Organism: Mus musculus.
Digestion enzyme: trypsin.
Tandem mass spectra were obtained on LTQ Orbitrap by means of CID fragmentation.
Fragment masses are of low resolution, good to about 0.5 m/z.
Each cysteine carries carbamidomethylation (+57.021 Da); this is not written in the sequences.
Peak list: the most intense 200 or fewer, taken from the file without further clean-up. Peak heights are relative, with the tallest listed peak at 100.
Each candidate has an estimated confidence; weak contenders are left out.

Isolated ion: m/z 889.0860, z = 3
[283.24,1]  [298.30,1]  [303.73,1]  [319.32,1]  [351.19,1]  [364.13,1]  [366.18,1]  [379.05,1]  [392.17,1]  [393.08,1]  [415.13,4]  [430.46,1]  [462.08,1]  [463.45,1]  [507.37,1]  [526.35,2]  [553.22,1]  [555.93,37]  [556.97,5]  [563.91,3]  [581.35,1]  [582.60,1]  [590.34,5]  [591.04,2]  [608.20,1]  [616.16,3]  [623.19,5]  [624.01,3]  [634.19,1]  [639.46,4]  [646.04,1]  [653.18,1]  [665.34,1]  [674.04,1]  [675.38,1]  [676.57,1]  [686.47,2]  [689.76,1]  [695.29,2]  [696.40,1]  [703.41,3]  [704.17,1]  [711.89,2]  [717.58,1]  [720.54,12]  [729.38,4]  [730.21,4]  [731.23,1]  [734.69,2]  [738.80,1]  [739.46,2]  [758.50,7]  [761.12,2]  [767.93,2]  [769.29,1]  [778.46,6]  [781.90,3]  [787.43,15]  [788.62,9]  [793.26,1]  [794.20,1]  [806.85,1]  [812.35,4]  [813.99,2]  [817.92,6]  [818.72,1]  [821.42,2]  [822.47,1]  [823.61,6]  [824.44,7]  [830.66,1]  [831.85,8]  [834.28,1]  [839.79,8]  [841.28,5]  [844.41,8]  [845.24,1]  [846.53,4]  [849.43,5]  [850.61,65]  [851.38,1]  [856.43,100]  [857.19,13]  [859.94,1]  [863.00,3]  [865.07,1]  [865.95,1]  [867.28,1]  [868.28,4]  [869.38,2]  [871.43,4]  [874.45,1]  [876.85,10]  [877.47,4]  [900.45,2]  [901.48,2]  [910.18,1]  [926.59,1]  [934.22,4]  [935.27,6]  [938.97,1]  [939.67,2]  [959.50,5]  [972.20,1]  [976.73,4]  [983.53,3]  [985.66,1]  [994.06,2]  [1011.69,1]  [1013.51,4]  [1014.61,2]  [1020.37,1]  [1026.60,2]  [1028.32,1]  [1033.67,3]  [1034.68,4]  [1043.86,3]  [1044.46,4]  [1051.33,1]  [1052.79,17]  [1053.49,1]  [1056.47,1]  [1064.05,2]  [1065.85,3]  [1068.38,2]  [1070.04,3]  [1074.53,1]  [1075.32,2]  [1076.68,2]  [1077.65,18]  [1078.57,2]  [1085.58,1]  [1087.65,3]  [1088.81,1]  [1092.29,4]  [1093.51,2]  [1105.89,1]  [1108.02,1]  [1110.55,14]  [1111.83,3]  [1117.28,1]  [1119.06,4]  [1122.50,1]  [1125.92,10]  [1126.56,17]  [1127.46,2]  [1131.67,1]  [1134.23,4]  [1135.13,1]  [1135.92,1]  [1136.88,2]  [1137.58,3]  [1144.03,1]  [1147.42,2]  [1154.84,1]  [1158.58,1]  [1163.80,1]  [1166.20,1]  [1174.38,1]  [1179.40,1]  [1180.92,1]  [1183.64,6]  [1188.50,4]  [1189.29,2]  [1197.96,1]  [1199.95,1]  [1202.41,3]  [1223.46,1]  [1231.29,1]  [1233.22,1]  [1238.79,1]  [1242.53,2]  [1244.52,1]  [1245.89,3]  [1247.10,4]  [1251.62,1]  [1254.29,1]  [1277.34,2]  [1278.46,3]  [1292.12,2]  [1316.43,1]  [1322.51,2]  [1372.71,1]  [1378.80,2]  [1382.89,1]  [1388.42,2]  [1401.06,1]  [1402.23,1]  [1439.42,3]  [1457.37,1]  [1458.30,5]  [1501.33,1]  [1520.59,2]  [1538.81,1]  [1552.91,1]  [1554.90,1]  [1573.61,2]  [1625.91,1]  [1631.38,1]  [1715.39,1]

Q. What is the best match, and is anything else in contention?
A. ATQNPSTS(+79.97)PQPAKS(+79.97)PPSVNSVAALR
Reliability: 85%
Other possibilities: ATQNPS(+79.97)TSPQPAKS(+79.97)PPSVNSVAALR (10%)
Positional isomers that this scan does not fully resolve.

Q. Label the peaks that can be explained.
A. 415.13 = b4, 555.93 = y11++, 590.34 = y12-H3PO4++, 639.46 = y12++, 703.41 = y13++, 729.38 = b14-H3PO4++, 787.43 = y15++, 856.43 = p-H3PO4+++, 976.73 = b19-H3PO4++, 983.53 = y18++, 1013.51 = y10, 1014.61 = y10 13C, 1077.65 = y20++, 1092.29 = b10, 1110.55 = y11, 1125.92 = y21++, 1134.23 = y22-H3PO4++, 1242.53 = b12-H2O, 1247.10 = y23++

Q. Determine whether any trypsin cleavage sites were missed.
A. The enzyme failed to cut after K13, giving a count of 1.

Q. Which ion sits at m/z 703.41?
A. Identity of m/z 703.41: y13++ - the last 13 residues (KSPPSVNSVAALR), charge 2+.